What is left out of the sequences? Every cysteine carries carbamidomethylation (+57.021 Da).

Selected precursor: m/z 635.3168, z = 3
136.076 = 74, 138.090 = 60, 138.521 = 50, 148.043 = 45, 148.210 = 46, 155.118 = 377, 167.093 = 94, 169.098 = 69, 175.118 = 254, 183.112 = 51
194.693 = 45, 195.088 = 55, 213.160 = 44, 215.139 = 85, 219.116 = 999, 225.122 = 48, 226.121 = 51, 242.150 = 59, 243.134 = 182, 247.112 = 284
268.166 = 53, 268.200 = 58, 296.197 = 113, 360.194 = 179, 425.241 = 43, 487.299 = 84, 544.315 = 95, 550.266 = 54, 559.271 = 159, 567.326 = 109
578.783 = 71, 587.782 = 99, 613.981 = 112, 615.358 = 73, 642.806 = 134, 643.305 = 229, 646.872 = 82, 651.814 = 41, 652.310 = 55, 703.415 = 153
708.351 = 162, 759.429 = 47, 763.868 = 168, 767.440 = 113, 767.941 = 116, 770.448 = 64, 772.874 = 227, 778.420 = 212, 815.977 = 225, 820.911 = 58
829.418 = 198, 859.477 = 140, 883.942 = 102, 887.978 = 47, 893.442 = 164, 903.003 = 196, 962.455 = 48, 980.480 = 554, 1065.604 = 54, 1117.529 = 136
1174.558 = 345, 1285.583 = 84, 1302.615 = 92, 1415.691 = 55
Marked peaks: 175.118 = y1, 487.299 = y4, 615.358 = y5, 778.420 = y6, 893.442 = y7, 980.480 = y8, 1117.529 = y9, 559.271 = y9(2+), 1174.558 = y10, 587.782 = y10(2+), 1302.615 = y11, 651.814 = y11(2+), 1415.691 = y12, 708.351 = y12(2+), 772.874 = y13(2+), 829.418 = y14(2+), 247.112 = b2, 360.194 = b3, 962.455 = y8-H2O, 550.266 = y9-H2O(2+), 578.783 = y10-H2O(2+), 1285.583 = y11-NH3, 642.806 = y11-H2O(2+), 643.305 = y11-NH3(2+), 763.868 = y13-H2O(2+), 820.911 = y14-NH3(2+), 183.112 = b2-CH4SO, 296.197 = b3-CH4SO, 425.241 = b4-CH4SO, 219.116 = a2, 613.981 = precursor-CH4SO(3+), 167.093 = internal-GH-CO, 195.088 = internal-GH, 213.160 = internal-VI, 215.139 = internal-IE-CO, 225.122 = internal-IE-H2O, 242.150 = internal-IQ, 243.134 = internal-IE, 136.076 = immonium Y, 652.310 = y11(2+) iso1
Sequence: M[+15.9949]VIEIQGHSDYQQAIR
Confidence in the match: high, 99%
PTMs: oxidation on M1
Mass error: +1.5 ppm
Explained intensity: 72%
Bonds covered: 12 of 15
Protein's organism: Aspergillus brasiliensis
Neutral mass: 1902.929 Da

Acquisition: The sample under study is from Aspergillus brasiliensis CBS 101740. Conditions of this sample: strain: CBS 101740; material: conidia; treatment: pulsed light; dose: 1.24 J/cm2. Digestion protease: trypsin. For these measurements the instrument was Q Exactive HF.